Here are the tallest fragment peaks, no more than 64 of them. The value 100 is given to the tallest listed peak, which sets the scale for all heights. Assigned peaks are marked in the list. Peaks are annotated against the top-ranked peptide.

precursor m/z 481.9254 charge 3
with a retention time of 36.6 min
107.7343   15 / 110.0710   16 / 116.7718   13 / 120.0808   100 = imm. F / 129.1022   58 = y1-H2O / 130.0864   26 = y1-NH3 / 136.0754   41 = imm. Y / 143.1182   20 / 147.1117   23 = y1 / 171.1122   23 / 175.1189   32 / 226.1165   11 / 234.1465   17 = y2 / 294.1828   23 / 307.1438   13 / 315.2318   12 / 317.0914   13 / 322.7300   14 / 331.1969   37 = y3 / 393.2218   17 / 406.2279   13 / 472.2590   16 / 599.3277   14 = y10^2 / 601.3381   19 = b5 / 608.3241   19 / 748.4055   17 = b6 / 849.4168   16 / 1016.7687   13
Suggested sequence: FVRPTFTYTPSK
Probability: 99%
Runners-up: none close
Modified residues: none
Share of listed intensity explained: 54%
Observed mass: 1442.754 Da
Stretches of unproven order: F1-V2, R3-T5, T7-T9

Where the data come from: The biological source of the sample is Aspergillus brasiliensis CBS 101740. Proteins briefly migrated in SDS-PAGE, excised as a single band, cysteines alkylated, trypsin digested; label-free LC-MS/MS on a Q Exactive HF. The sample was digested using trypsin. Run on Q Exactive HF.